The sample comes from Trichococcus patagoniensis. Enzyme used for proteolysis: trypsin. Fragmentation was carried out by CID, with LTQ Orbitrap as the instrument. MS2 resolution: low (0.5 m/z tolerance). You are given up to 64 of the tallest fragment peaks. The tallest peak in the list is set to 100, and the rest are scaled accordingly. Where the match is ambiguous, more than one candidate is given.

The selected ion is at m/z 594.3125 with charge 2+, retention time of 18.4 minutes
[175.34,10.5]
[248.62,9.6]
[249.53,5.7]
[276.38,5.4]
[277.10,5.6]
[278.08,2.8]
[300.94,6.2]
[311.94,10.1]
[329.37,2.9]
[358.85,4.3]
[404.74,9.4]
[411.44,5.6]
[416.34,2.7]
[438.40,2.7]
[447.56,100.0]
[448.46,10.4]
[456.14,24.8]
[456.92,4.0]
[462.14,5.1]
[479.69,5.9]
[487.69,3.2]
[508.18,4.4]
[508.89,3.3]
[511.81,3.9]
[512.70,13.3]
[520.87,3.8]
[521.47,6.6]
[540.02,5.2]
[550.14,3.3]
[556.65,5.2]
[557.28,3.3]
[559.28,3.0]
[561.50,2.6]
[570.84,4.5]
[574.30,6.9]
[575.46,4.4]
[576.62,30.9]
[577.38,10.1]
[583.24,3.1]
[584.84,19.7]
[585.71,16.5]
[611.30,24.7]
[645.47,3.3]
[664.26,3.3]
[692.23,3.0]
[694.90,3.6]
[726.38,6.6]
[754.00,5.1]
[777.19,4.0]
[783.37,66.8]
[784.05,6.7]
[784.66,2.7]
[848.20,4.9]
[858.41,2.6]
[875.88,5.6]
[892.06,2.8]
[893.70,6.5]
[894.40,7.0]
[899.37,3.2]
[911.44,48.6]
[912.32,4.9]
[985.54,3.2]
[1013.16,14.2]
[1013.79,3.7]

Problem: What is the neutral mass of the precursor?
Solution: The expression (m/z − 1.00728) × 2 evaluates to 1186.610 Da.

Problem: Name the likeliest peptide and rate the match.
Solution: YIQGDSLVHR
P(correct): 99%

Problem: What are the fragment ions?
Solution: 175.34: y1 +R, 311.94: y2 +H, 611.30: y5 +SLV, 726.38: y6 +D, 783.37: y7 +G, 911.44: y8 +Q, 456.14: y8++, 512.70: y9++ +I, 277.10: b2 +YI, 462.14: b4 +QG, 664.26: b6 +DS, 777.19: b7 +L, 894.40: y8-NH3, 559.28: b5-H2O, 858.41: b8-H2O, 912.32: y8 isotope

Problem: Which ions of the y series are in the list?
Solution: y1, y2, y5, y6, y7, y8 and y9.

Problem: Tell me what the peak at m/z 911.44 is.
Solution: m/z 911.44 represents y8, namely the last 8 residues (QGDSLVHR), charge 1+.